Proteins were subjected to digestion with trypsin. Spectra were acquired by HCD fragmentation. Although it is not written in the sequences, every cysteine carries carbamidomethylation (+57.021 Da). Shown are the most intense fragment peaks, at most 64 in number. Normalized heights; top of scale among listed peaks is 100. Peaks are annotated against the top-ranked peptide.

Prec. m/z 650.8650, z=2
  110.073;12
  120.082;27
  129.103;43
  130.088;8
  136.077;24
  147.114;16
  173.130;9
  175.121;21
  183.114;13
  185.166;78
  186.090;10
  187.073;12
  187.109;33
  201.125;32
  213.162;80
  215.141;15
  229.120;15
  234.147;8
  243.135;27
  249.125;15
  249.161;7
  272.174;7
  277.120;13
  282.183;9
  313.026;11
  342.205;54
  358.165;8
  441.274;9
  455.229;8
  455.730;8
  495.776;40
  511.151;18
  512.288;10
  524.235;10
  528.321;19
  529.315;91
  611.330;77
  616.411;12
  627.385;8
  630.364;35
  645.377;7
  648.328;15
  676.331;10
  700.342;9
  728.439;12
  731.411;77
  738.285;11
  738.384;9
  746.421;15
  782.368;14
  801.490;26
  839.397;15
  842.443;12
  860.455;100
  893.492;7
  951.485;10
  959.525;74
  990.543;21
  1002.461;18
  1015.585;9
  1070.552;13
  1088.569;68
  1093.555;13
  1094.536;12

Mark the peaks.
y1 at 175.121; y5 at 529.315; y6 at 630.364; y7 at 731.411; y8 at 860.455; y9 at 959.525; y10 at 1088.569; b2 at 213.162; b3 at 342.205; b4 at 441.274; y5-NH3 at 512.288; y8-H2O at 842.443; y10-H2O at 1070.552; a2 at 185.166; int(SL-CO) at 173.130; int(SL-H2O) at 183.114; int(SL) at 201.125; int(LE-CO) at 215.141; int(EV) at 229.120; int(LE) at 243.135; int(EVE) at 358.165

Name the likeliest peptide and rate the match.
VLEVETTPGSLR, firm

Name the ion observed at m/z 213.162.
m/z 213.162 is due to b2, that is, the first 2 residues (VL), charge 1+.

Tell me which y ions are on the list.
y1, y5, y6, y7, y8, y9 and y10.

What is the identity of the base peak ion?
m/z 860.455: y8, the last 8 residues (ETTPGSLR), charge 1+.

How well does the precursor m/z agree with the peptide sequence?
Error +9.2 ppm vs. calculated m/z 650.8590.